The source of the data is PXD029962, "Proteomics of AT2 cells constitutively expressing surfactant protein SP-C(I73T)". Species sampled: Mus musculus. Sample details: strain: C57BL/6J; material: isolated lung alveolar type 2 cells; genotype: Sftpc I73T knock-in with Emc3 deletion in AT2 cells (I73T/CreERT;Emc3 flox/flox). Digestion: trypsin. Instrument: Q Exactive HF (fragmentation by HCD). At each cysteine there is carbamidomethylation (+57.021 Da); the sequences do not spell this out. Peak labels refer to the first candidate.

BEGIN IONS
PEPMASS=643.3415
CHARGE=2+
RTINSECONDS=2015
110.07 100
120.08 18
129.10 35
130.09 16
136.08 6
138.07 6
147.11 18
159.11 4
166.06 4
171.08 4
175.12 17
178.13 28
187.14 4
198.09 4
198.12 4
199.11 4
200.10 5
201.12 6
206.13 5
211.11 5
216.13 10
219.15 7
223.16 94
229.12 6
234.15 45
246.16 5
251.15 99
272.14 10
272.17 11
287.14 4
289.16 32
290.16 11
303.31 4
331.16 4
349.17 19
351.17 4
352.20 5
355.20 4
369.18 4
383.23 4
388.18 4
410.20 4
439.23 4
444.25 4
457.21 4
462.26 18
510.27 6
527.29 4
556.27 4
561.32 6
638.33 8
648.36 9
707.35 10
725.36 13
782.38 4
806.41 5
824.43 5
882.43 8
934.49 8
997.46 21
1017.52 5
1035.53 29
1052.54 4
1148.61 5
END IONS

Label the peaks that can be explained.
147.11	y1 +K
234.15	y2 +S
349.17	y3 +D
462.26	y4 +L
561.32	y5 +V
648.36	y6 +S
934.49	y9 +SAQ
1035.53	y10 +T
1148.61	y11 +L
251.15	b2 +HL
352.20	b3 +T
439.23	b4 +S
510.27	b5 +A
638.33	b6 +Q
725.36	b7 +S
824.43	b8 +V
1052.54	b10 +LD
129.10	y1-H2O
130.09	y1-NH3
216.13	y2-H2O
331.16	y3-H2O
444.25	y4-H2O
1017.52	y10-H2O
707.35	b7-H2O
806.41	b8-H2O
223.16	a2
200.10	internal-AQ
201.12	internal-LD-CO
229.12	internal-LD
287.14	internal-SAQ
388.18	internal-TSAQ
110.07	Imm-H

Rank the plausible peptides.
{"HLTSAQSVLDSK": "99%"}

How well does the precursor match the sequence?
From the calculated m/z, 643.3410, an error of +0.8 ppm follows.

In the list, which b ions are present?
b2, b3, b4, b5, b6, b7, b8 and b10.

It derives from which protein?
3-beta-hydroxysteroid-Delta(8),Delta(7)-isomerase (Ebp, P70245), residues 210 to 221.